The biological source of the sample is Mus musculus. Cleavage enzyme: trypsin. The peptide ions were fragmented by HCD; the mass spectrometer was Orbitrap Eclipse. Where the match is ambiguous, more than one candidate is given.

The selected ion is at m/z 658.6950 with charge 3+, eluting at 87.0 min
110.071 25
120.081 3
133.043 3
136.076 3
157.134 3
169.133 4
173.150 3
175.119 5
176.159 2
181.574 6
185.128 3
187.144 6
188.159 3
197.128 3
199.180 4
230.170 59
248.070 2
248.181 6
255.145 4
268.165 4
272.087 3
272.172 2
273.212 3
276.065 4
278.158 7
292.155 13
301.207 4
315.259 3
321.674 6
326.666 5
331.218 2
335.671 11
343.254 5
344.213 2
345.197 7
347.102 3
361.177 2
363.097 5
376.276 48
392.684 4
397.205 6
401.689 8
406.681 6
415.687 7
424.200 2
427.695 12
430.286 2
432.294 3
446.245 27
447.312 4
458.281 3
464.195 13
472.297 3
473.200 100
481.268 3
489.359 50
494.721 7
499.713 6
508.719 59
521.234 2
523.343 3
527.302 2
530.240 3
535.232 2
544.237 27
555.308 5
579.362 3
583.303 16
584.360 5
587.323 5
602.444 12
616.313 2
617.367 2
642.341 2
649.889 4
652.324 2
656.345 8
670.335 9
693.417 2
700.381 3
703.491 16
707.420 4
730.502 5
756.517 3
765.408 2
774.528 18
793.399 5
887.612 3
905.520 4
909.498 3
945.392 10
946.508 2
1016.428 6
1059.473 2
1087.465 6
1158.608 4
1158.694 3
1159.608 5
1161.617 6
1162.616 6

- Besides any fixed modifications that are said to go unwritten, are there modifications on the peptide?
  Yes. Modification(s): a TMT 6/10/11-plex tag on the N-terminus, carbamidomethylation on C5 and a TMT 6/10/11-plex tag on K14.

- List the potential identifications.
  (+229.16)-TDHSC(+57.02)DAAIATILK(+229.16)
Match probability: 99%

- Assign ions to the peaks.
  473.200 -> b6^2, 230.170 -> cleaved tag, 508.719 -> b7^2, 489.359 -> y2, 376.276 -> y1, 446.245 -> b2, 544.237 -> b8^2, 110.071 -> Imm-H, 774.528 -> y5, 583.303 -> b3, 703.491 -> y4, 464.195 -> b6-H2O^2, 292.155 -> b3^2, 602.444 -> y3, 335.671 -> b4^2, 945.392 -> b6, 670.335 -> b4, 415.687 -> b5^2, 1087.465 -> b8, 406.681 -> b5-H2O^2, 499.713 -> b7-H2O^2, 1016.428 -> b7, 326.666 -> b4-H2O^2, 363.097 -> int SC(+57.02)D, 555.308 -> a3, 276.065 -> int C(+57.02)D, 887.612 -> y6, 347.102 -> int C(+57.02)DA, 133.043 -> Imm-C(cam), 157.134 -> int AI-CO, 756.517 -> y5-H2O, 185.128 -> int AI, 535.232 -> b8-H2O^2, 248.070 -> int SC(+57.02), 331.218 -> b1, 642.341 -> a4, 1059.473 -> a8, 652.324 -> b4-H2O

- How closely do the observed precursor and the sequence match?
  Referenced to the computed m/z of 658.6959, the error is -1.3 ppm.

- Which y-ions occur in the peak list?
  y1, y2, y3, y4, y5 and y6.